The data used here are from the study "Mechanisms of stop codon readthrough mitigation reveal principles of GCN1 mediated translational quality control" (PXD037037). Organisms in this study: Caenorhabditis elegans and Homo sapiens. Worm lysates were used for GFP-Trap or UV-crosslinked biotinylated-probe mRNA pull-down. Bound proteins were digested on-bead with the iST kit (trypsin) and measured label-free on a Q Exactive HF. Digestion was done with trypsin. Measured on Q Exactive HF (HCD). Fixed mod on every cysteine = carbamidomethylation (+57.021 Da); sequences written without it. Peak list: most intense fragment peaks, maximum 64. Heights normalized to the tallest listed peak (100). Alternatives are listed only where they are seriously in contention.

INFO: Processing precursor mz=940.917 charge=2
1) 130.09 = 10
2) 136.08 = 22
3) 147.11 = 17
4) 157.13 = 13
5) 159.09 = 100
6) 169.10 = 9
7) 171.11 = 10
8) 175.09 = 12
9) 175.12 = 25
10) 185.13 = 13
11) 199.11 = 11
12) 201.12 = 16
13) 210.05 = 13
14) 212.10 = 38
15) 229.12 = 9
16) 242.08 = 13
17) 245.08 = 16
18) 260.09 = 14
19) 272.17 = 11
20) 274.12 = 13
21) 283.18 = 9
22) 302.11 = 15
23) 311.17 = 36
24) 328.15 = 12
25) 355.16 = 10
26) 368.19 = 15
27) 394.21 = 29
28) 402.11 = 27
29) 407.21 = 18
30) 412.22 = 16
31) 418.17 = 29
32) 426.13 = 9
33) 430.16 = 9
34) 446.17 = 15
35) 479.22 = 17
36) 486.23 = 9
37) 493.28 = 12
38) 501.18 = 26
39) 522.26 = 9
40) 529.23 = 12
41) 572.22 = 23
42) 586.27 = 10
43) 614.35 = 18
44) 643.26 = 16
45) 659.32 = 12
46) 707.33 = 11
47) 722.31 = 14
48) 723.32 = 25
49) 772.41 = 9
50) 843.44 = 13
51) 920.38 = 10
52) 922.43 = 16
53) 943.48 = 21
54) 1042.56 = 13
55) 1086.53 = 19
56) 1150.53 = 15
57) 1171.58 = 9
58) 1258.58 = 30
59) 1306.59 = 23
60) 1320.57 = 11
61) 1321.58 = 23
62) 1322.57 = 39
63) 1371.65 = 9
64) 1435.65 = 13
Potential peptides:
#1 GSDWLGDQDAIHYM[Oxidation]TR, strong
Modifications: oxidation on M14; Formula: C80H117N23O28S; Calculated monoisotopic mass: 1879.8159 Da; Matched intensity: 37%; Backbone bonds with an ion: 7 of 15; Neutral mass: 1879.819 Da; Order not fixed by the main ion series: G1-D3, G6-D7, Q8-I11, Y13-T15
Ion assignments:
175.12: y1
586.27: y4
723.32: y5
1150.53: y9
1322.57: y11
1435.65: y12
260.09: b3
446.17: b4
659.32: y5-CH4SO
772.41: y6-CH4SO
843.44: y7-CH4SO
1086.53: y9-CH4SO
1258.58: y11-CH4SO
242.08: b3-H2O
418.17: a4
430.16: internal DQDA
136.08: immonium Y
159.09: immonium W